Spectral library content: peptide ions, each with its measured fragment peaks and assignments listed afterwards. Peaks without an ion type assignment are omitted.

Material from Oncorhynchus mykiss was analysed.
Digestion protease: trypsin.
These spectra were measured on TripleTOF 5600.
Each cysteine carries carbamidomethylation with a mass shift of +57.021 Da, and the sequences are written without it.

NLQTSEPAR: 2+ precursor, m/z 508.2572
211.110 = 37 <b2-NH3>
228.133 = 112 <b2>
230.111 = 90 <int. QT>
343.213 = 149 <y3>
356.194 = 202 <b3>
472.249 = 166 <y4>
559.278 = 202 <y5>
660.326 = 1000 <y6>
753.351 = 74 <b7-NH3>
770.389 = 165 <y7-H2O>
771.353 = 93 <y7-NH3>
788.396 = 874 <y7>
Assignment confidence: strong

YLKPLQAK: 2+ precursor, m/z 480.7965
200.138 = 73 <y2-H2O>
201.123 = 50 <y2-NH3>
218.149 = 49 <y2>
277.152 = 99 <b2>
346.203 = 98 <y3>
556.339 = 675 <y5>
684.432 = 458 <y6>
960.581 = 1000 <precursor>
Assignment confidence: strong

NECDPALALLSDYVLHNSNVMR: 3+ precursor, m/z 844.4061
216.095 = 535 <a2>
226.084 = 227 <b2-H2O>
244.094 = 274 <b2>
284.124 = 227 <int. DPA>
298.210 = 180 <int. LAL>
353.217 = 409 <int. PALA>
366.132 = 137 <int. SDY>
387.098 = 137 <b3-NH3>
404.122 = 272 <b3>
429.210 = 272 <y7++>
606.302 = 227 <y5>
720.338 = 333 <y6>
830.929 = 137 <y14++>
857.406 = 1000 <y7>
970.494 = 546 <y8>
1007.025 = 277 <y18++>
1064.555 = 182 <y19++>
1232.604 = 546 <y10>
1347.630 = 137 <y11>
1434.672 = 833 <y12>
Assignment confidence: very strong

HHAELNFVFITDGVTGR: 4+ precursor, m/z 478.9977
232.143 = 94 <y2>
274.103 = 47 <int. TDG>
275.130 = 94 <b2>
316.158 = 81 <y3-NH3>
328.152 = 84 <b3-H2O>
333.192 = 481 <y3>
346.165 = 53 <b3>
432.254 = 74 <y4>
474.739 = 88 <b8++>
489.276 = 569 <y5>
588.289 = 90 <b5>
604.305 = 479 <y6>
687.337 = 142 <y7-H2O>
702.334 = 805 <b6>
705.352 = 794 <y7>
800.414 = 56 <y8-H2O>
818.423 = 78 <y8>
832.367 = 78 <b7-NH3>
849.407 = 1000 <b7>
948.470 = 593 <b8>
1095.540 = 282 <b9>
Assignment confidence: very strong